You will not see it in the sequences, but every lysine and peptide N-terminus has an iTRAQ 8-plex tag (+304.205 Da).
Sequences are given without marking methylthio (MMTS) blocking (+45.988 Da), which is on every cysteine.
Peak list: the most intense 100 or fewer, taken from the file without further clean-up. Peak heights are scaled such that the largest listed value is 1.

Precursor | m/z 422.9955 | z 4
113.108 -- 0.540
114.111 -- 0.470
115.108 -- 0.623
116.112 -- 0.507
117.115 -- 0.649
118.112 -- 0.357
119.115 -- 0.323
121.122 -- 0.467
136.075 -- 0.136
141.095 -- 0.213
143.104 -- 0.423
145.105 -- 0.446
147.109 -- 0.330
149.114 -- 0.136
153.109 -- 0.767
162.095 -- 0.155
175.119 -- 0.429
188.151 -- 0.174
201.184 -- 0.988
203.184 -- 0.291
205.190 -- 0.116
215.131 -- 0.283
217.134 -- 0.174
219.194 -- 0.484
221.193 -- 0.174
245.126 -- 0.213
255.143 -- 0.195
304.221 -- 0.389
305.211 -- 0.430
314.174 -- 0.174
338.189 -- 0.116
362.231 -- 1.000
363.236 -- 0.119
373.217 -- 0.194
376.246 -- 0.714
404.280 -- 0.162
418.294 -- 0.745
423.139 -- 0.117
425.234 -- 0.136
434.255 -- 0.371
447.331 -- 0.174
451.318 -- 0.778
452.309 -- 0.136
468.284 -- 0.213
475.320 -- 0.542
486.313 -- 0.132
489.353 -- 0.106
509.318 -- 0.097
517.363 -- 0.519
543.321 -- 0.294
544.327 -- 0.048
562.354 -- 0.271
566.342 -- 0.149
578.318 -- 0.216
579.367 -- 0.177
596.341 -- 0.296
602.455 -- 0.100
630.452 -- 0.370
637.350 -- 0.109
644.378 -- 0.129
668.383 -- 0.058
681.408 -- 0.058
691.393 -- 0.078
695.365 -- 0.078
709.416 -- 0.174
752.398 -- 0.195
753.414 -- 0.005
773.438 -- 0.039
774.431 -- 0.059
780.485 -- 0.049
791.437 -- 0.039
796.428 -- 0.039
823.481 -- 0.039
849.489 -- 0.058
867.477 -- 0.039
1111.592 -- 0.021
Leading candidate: GFSLLATEDK
How sure: confident
PTMs: only the fixed ones; Molecular formula: C62[13C]14H125N17[15N]2O23; Monoisotopic mass: 1687.9606 Da; Explained intensity: 36%; Cleavages seen: 7 of 9; Neutral mass: 1687.953 Da; Residues the ladder does not order: F2-S3, T7-E8
Explained peaks: 113.108 -> tag reporter, 114.111 -> tag reporter, 115.108 -> tag reporter, 116.112 -> tag reporter, 117.115 -> tag reporter, 118.112 -> tag reporter, 119.115 -> tag reporter, 121.122 -> tag reporter, 305.211 -> tag ion, 362.231 -> b1, 363.236 -> b1 M+1, 425.234 -> y5-H2O²⁺, 451.318 -> y1, 566.342 -> y2, 578.318 -> b3-H2O, 596.341 -> b3, 691.393 -> b4-H2O, 709.416 -> b4, 796.428 -> y4, 867.477 -> y5

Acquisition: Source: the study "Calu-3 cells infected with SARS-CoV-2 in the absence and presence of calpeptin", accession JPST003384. The sample originates from Homo sapiens. Experimental condition: strain: Calu-3; material: cells. The protease used was trypsin. Data were collected on TripleTOF 5600.